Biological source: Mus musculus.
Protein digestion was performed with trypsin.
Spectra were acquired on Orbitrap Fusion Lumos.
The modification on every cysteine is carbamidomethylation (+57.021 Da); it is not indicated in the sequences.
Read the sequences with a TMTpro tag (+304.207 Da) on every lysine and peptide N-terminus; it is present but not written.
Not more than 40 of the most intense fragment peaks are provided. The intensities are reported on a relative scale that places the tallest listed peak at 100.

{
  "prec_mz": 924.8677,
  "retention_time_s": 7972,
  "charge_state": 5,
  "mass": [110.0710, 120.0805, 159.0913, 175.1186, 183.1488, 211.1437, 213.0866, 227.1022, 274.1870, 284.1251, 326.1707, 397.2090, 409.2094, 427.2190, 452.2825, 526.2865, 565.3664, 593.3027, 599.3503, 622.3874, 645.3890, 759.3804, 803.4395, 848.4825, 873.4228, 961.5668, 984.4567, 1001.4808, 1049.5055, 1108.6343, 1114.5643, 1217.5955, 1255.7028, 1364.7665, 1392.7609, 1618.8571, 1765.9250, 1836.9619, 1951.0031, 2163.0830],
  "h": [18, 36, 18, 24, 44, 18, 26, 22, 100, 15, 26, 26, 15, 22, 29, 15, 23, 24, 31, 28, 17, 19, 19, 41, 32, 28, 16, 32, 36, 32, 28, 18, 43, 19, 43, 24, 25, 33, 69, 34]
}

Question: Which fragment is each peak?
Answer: y1 +R = 175.1186, y2 +V = 274.1870, y5 +PID = 599.3503, y6 +C = 759.3804, y7 +N = 873.4228, y8 +Q = 1001.4808, y9 +I = 1114.5643, b1 +F = 452.2825, b2 +L = 565.3664, b3 +G = 622.3874, b5 +PE = 848.4825, b6 +I = 961.5668, b7 +F = 1108.6343, b8 +F = 1255.7028, b9 +H = 1392.7609, b11 +PE = 1618.8571, b12 +F = 1765.9250, b13 +A = 1836.9619, b14 +N = 1951.0031, b16 +PD = 2163.0830, y8-NH3 = 984.4567, a9 = 1364.7665, int PI-CO = 183.1488, int PI = 211.1437, int PD = 213.0866, int PE = 227.1022, int GPE = 284.1251, int PID = 326.1707, int LGPE = 397.2090, int PISE = 427.2190, int PISEV = 526.2865, immonium H = 110.0710, immonium F = 120.0805

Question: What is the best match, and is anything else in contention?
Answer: FLGPEIFFHPEFANPDFTQPISEVVDEVIQNCPIDVR, 99%

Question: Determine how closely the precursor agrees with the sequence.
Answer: Using the theoretical m/z of 924.8674, one obtains an error of +0.3 ppm.

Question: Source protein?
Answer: Actin-related protein 3 (Actr3, Q99JY9), residues 276 to 312.